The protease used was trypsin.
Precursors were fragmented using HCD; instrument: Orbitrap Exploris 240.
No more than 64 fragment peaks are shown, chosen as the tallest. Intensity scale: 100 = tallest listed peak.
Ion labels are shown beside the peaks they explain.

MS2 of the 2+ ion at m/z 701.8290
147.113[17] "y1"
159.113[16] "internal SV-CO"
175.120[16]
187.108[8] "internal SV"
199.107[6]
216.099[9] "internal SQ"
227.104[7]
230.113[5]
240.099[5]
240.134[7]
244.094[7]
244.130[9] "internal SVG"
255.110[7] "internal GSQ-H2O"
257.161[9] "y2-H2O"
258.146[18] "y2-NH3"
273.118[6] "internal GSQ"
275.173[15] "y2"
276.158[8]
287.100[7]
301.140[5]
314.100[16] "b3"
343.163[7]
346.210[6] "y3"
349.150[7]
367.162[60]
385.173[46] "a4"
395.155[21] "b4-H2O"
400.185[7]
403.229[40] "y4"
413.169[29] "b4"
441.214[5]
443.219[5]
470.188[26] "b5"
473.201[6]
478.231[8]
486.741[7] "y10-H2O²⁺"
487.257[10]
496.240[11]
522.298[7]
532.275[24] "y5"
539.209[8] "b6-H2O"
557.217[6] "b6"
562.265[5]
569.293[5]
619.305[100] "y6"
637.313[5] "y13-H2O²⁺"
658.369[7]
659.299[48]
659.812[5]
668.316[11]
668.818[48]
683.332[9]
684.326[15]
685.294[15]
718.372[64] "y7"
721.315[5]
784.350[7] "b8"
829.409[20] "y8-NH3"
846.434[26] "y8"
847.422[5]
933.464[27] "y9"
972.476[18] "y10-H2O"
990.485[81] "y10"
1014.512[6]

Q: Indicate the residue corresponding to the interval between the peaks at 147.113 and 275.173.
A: The residue matching the gap of 128.060 is glutamine (Q), residue mass 128.059.

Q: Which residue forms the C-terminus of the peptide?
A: K, that is, lysine.

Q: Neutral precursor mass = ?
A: That works out to 1401.643 Da: (m/z − 1.00728) × 2.

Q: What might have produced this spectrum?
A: [Gln->pyro-Glu]-QDSVGSQVSEGAQK (99%)

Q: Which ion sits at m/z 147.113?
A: The peak at m/z 147.113 is the ion y1, which here means the last residue (K), charge 1+.

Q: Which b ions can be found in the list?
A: b3, b4, b5, b6 and b8.

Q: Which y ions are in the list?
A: y1, y2, y3, y4, y5, y6, y7, y8, y9 and y10.

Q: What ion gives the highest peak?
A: Peak at m/z 619.305, assigned y6: the last 6 residues (SEGAQK), charge 1+.